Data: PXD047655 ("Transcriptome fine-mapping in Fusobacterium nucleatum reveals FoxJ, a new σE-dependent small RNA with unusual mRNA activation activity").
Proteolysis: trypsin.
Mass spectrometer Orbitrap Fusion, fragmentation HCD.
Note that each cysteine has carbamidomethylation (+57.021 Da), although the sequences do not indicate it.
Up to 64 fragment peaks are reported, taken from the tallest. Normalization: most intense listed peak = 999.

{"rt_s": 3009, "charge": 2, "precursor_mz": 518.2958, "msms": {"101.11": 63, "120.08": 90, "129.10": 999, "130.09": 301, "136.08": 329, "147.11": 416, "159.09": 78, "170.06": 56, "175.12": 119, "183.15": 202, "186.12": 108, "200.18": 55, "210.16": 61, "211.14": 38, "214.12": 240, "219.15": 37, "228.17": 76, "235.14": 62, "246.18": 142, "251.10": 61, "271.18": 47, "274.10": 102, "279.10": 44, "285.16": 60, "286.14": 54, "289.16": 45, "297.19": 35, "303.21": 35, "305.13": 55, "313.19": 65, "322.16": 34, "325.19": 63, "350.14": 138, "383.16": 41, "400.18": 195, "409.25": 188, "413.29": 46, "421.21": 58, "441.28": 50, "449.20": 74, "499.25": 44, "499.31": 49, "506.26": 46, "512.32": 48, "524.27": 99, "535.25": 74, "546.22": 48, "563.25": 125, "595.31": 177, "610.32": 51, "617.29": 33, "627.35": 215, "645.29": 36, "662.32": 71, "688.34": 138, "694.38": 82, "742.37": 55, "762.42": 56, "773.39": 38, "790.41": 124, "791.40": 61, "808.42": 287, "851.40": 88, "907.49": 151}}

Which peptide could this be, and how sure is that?
* KVNVADYVK (prob. 0.99)

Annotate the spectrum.
147.11 y1, 246.18 y2, 409.25 y3, 524.27 y4, 595.31 y5, 694.38 y6, 808.42 y7, 907.49 y8, 228.17 b2, 441.28 b4, 512.32 b5, 627.35 b6, 790.41 b7, 129.10 y1-H2O, 130.09 y1-NH3, 506.26 y4-H2O, 791.40 y7-NH3, 210.16 b2-H2O, 211.14 b2-NH3, 325.19 b3-NH3, 610.32 b6-NH3, 773.39 b7-NH3, 101.11 a1, 200.18 a2, 413.29 a4, 762.42 a7, 186.12 internal-VN-CO, 214.12 internal-VN, 251.10 internal-DY-CO, 279.10 internal-DY, 285.16 internal-NVA, 286.14 internal-VAD, 313.19 internal-VNV, 350.14 internal-ADY, 400.18 internal-NVAD, 449.20 internal-VADY, 136.08 imm(Y)